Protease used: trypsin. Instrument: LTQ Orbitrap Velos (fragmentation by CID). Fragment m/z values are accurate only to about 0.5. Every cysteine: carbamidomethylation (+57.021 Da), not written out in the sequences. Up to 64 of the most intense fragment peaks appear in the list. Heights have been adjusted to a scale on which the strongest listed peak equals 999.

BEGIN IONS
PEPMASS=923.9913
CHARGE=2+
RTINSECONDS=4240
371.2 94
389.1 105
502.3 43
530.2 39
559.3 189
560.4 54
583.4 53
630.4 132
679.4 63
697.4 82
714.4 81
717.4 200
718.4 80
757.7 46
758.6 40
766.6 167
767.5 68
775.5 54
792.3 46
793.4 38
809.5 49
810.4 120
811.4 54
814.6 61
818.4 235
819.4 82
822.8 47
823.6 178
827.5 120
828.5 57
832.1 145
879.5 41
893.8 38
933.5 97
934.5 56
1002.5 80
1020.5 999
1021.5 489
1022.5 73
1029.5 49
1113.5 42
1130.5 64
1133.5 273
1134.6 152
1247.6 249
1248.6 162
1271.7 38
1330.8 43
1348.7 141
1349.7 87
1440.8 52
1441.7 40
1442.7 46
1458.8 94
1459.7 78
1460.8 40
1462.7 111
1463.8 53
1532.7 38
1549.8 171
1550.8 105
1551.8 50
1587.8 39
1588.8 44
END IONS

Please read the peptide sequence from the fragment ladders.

The precursor ion (m/z 923.9913, charge 2+) has a neutral mass of 1845.968 Da.

From the C-terminus, the y series, with water plus one proton (19.018) as its origin:
y(n) 389.1: +370.1 = a stretch that the mass alone does not identify
y(n) 502.3: +113.2 = L/I
y(n) 559.3: +57.0 = G
y(n) 630.4: +71.1 = A
y(n) 717.4: +87.0 = S
y(n) 818.4: +101.0 = T
y(n) 933.5: +115.1 = D
y(n) 1020.5: +87.0 = S
y(n) 1133.5: +113.0 = L/I
y(n) 1247.6: +114.1 = N
y(n) 1348.7: +101.1 = T
y(n) 1462.7: +114.0 = N
y(n) 1549.8: +87.1 = S
From the final y ion to the whole peptide (MH+): 297.2 = a mass that would fit C(+57.02) + H

Stepping through the b ions from the N-terminus, beginning from a proton (1.007):
b(n) 714.4: +713.4 = a stretch that the mass alone does not identify
b(n) 827.5: +113.1 = L/I
b(n) 1029.5: +202.0 = a mass that would fit A + M, or D + S, or T + T
b(n) 1130.5: +101.0 = T
b(n) 1458.8: +328.3 = a stretch that the mass alone does not identify
b(n) 1587.8: +129.0 = E
Taking water and the last b ion from MH+ leaves 241.2 = a mass that would fit K/Q + L/I

These singly charged ions give only part of the sequence: <gap 297.2>SNTNLSDTSAGLE<gap 241.2>. Each L may be isoleucine.

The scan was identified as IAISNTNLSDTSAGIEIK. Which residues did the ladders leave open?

The gap of 297.2 is IAI, calculated 297.205.
The gap of 241.2 is IK, calculated 241.179.
Total: 1845.968 Da calculated, 1845.968 Da from the precursor.

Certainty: very high, 99%
Identified fragments: 371.2 y3-H2O, 389.1 y3, 502.3 y4, 559.3 y5, 560.4 y5 isotope, 583.4 b6-NH3, 630.4 y6, 697.4 b7-NH3, 714.4 b7, 717.4 y7, 718.4 y7 isotope, 775.5 y15++, 809.5 b8-H2O, 810.4 b8-NH3, 811.4 b8-NH3 isotope, 818.4 y8, 819.4 y8 isotope, 827.5 b8, 828.5 b8 isotope, 832.1 y16++, 933.5 y9, 934.5 y9 isotope, 1002.5 y10-H2O, 1020.5 y10, 1021.5 y10 isotope, 1029.5 b10, 1113.5 b11-NH3, 1130.5 b11, 1133.5 y11, 1134.6 y11 isotope, 1247.6 y12, 1248.6 y12 isotope, 1271.7 b13-NH3, 1330.8 y13-H2O, 1348.7 y13, 1349.7 y13 isotope, 1440.8 b15-H2O, 1458.8 b15, 1459.7 b15 isotope, 1462.7 y14, 1463.8 y14 isotope, 1532.7 y15-NH3, 1549.8 y15, 1550.8 y15 isotope, 1587.8 b16, 1588.8 b16 isotope